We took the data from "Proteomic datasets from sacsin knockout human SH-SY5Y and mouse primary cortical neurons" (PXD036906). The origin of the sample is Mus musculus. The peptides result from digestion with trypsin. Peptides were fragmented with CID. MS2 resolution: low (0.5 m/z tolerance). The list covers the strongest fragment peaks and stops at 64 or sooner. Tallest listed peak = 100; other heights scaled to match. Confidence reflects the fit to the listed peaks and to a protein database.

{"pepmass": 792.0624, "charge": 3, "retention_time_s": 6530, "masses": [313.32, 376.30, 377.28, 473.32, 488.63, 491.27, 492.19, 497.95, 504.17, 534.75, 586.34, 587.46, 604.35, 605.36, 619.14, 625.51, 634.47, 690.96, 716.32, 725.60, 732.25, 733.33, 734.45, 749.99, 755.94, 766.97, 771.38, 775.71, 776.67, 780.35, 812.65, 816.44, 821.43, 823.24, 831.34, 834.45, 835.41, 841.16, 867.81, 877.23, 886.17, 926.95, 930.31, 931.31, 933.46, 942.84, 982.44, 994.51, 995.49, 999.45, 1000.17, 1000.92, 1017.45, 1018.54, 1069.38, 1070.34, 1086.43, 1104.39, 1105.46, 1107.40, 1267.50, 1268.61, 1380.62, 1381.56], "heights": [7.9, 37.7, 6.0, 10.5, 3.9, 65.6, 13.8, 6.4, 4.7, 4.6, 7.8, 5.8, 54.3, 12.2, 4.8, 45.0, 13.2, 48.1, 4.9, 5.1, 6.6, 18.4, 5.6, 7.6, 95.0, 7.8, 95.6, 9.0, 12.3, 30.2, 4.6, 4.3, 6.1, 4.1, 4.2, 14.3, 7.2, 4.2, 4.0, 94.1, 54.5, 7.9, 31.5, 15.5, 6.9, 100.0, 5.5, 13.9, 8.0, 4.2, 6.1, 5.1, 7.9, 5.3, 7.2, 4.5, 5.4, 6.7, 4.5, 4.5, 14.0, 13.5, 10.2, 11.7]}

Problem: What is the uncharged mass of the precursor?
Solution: It is 2373.165 Da, since (m/z − 1.00728) × 3 gives that value.

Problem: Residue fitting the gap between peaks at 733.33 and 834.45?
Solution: Gap 101.12: threonine (T), residue mass 101.05.

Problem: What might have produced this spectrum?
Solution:
- [+229.1629]-EEVEDVSSYLC[+57.0215]TELDK[+229.1629] - high

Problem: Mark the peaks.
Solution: y1 (376.30); y2 (491.27); y3 (604.35); y4 (733.33); y5 (834.45); y6 (994.51); b4 (716.32); b5 (831.34); b6 (930.31); b7 (1017.45); b8 (1104.39); b9 (1267.50); b9++ (634.47); b10 (1380.62); b10++ (690.96); b13++ (886.17); b14++ (942.84); y2-H2O (473.32); y3-H2O (586.34); y5-H2O (816.44); b9-H2O++ (625.51); b14-H2O++ (933.46); y1 M+1 (377.28); y2 M+1 (492.19); y3 M+1 (605.36); y4 M+1 (734.45); y5 M+1 (835.41); b6 M+1 (931.31); y6 M+1 (995.49); b7 M+1 (1018.54); b8 M+1 (1105.46); b9 M+1 (1268.61)

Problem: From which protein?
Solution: C-Jun-amino-terminal kinase-interacting protein 3 (Mapk8ip3, Q9ESN9), residues 500 to 515.

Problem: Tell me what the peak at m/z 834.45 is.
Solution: mz=834.45; ion=y5; description=the last 5 residues (TELDK), charge 1+

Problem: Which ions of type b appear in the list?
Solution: b4, b5, b6, b7, b8, b9, b10, b13 and b14.

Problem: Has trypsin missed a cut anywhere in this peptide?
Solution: Missed cleavages: none.